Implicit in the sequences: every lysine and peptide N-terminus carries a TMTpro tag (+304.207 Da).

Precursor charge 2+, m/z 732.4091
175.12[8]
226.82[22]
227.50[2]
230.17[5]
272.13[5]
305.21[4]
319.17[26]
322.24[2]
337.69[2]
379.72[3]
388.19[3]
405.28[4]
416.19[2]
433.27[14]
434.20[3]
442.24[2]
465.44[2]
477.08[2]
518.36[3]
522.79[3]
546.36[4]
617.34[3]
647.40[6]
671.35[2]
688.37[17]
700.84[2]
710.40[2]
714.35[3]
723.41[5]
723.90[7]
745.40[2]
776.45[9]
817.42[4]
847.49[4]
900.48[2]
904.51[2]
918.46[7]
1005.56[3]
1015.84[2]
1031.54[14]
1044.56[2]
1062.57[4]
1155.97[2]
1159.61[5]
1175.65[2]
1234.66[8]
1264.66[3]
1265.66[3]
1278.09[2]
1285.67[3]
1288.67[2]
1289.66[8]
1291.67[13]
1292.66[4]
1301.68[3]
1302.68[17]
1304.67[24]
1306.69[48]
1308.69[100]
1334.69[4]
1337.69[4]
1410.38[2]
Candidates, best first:
  QLTEAGTGLNR (prob. 99%)
PTMs: only the fixed ones; Elemental formula: C55[13C]7H107N17[15N]2O21; Explained intensity: 28%; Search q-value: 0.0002
Fragment assignments: 175.12 y1 | 272.13 y2-NH3 | 305.21 whole tag | 405.28 a1 | 433.27 b1 | 442.24 y4-NH3 | 518.36 a2 | 546.36 b2 | 617.34 y6 | 647.40 b3 | 671.35 y7-NH3 | 688.37 y7 | 723.41 precursor-H2O++ | 723.90 precursor-NH3++ | 776.45 b4 | 817.42 y8 | 847.49 b5 | 904.51 b6 | 918.46 y9 | 1005.56 b7 | 1031.54 y10 | 1044.56 b8-H2O | 1062.57 b8 | 1175.65 b9

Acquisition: The peptides come from proteins digested with trypsin. Spectrometer: Orbitrap Fusion Lumos.